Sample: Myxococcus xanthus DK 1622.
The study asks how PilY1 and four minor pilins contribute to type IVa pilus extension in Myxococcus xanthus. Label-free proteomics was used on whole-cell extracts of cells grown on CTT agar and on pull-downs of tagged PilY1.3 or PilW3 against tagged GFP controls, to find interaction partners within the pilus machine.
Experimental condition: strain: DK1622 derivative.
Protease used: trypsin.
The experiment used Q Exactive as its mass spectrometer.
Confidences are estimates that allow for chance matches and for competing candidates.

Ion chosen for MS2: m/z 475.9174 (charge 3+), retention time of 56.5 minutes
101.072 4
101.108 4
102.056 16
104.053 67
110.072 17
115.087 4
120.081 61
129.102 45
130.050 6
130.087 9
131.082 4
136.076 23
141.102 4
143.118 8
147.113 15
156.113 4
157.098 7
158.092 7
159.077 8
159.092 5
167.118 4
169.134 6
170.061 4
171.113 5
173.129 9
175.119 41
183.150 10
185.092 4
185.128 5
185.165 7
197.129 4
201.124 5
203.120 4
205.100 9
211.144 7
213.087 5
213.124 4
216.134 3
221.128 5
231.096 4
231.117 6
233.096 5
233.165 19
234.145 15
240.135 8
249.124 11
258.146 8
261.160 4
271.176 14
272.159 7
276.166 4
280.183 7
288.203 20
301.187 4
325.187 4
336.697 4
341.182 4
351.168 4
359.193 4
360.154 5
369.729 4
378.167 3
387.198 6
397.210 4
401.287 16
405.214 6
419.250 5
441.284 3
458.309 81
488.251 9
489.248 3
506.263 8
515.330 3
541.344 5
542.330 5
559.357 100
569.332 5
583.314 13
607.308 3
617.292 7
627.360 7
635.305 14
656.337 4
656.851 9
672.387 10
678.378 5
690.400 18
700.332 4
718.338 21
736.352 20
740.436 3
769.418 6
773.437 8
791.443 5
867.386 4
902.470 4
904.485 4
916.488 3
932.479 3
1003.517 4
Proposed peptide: KEFTETMTGLLR
ID confidence: confident, 99%
Competing matches: none
Modifications: none
Monoisotopic mass: 1424.7334 Da
Bond coverage: 10 of 11
Source protein: Organic solvent ABC transporter (MXAN_3745, Q1D5Z6)
Residues: 74-85
Protein's organism: Myxococcus xanthus
Measured neutral mass: 1424.730 Da
Stretches of unproven order: K1-E2
Explained peaks:
a1: 101.11
immonium E: 102.06
immonium M: 104.05
immonium F: 120.08
int. TG-CO: 131.08
int. GL-CO: 143.12
y1-NH3: 158.09
int. TG: 159.08
int. GL: 171.11
y1: 175.12
int. TM-CO: 205.10
int. TE-H2O: 213.09
int. FT-CO: 221.13
int. TE: 231.10
int. TM: 233.10
b2-H2O: 240.14
int. FT: 249.12
b2: 258.15
y2-NH3: 271.18
int. TGL: 272.16
y5(2+): 280.18
y2: 288.20
y6-H2O(2+): 336.70
y9(3+): 341.18
int. EFT-H2O: 360.15
int. EFT: 378.17
y3: 401.29
b3: 405.21
y4-NH3: 441.28
y4: 458.31
b4-H2O: 488.25
b4: 506.26
y5-H2O: 541.34
y5-NH3: 542.33
y5: 559.36
a5: 607.31
b5-H2O: 617.29
b5: 635.31
y6-H2O: 672.39
y6: 690.40
b6-H2O: 718.34
b6: 736.35
y7-H2O: 773.44
y7: 791.44
b7: 867.39
y8-H2O: 902.47
y9-H2O: 1003.52